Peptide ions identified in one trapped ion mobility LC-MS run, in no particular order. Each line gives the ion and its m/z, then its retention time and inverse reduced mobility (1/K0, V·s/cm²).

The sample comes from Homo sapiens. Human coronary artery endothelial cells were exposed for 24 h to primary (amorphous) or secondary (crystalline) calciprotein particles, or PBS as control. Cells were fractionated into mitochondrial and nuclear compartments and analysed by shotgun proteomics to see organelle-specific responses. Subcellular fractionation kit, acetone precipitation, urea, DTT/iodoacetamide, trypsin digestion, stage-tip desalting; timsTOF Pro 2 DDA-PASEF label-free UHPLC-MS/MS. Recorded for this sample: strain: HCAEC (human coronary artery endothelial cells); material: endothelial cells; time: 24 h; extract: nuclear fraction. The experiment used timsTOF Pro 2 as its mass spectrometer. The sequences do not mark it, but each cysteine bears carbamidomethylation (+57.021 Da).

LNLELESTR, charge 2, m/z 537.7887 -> 1/K0 0.881, RT 22.9 min
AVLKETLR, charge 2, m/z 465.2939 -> 1/K0 0.830, RT 13.7 min
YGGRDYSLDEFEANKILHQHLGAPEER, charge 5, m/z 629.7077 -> 1/K0 0.891, RT 32.0 min
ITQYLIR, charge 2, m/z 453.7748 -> 1/K0 0.799, RT 19.8 min
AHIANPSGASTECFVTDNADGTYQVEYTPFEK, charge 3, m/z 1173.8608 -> 1/K0 1.105, RT 36.5 min
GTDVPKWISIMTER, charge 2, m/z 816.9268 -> 1/K0 1.066, RT 39.6 min
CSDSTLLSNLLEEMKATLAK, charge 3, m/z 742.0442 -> 1/K0 0.944, RT 52.5 min
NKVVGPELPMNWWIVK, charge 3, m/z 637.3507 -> 1/K0 0.822, RT 46.1 min
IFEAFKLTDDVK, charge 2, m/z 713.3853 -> 1/K0 1.048, RT 34.0 min
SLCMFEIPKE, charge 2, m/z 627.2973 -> 1/K0 0.921, RT 36.6 min
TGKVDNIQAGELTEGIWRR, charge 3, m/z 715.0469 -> 1/K0 0.978, RT 28.4 min
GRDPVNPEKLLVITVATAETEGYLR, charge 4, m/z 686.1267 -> 1/K0 0.877, RT 49.7 min
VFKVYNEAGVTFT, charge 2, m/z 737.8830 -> 1/K0 0.992, RT 33.2 min
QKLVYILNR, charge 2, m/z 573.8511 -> 1/K0 0.913, RT 20.1 min
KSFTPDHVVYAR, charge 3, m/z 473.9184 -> 1/K0 0.828, RT 12.5 min
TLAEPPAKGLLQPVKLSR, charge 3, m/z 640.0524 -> 1/K0 0.938, RT 28.4 min
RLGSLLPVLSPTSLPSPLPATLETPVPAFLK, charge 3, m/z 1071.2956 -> 1/K0 1.080, RT 52.8 min
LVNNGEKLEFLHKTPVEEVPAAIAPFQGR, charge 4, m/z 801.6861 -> 1/K0 0.962, RT 39.1 min
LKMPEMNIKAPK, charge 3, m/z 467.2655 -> 1/K0 0.796, RT 21.3 min
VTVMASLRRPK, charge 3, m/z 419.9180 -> 1/K0 0.726, RT 11.9 min
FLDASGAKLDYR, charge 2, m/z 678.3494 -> 1/K0 1.018, RT 22.1 min
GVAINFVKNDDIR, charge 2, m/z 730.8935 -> 1/K0 1.046, RT 24.6 min
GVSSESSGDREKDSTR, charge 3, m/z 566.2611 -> 1/K0 0.803, RT 6.5 min
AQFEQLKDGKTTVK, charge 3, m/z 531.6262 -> 1/K0 0.819, RT 10.4 min
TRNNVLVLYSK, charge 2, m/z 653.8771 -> 1/K0 0.953, RT 17.7 min
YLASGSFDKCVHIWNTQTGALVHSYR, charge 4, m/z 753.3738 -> 1/K0 1.006, RT 34.1 min
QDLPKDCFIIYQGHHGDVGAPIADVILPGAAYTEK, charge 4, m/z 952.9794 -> 1/K0 1.058, RT 43.8 min
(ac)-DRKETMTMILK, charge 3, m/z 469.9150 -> 1/K0 0.798, RT 22.9 min
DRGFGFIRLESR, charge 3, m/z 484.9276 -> 1/K0 0.796, RT 27.1 min
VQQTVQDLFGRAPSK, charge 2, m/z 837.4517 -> 1/K0 1.077, RT 23.3 min
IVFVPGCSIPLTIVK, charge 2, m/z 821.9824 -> 1/K0 1.074, RT 47.8 min
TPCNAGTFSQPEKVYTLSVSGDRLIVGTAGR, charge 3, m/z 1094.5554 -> 1/K0 1.269, RT 37.2 min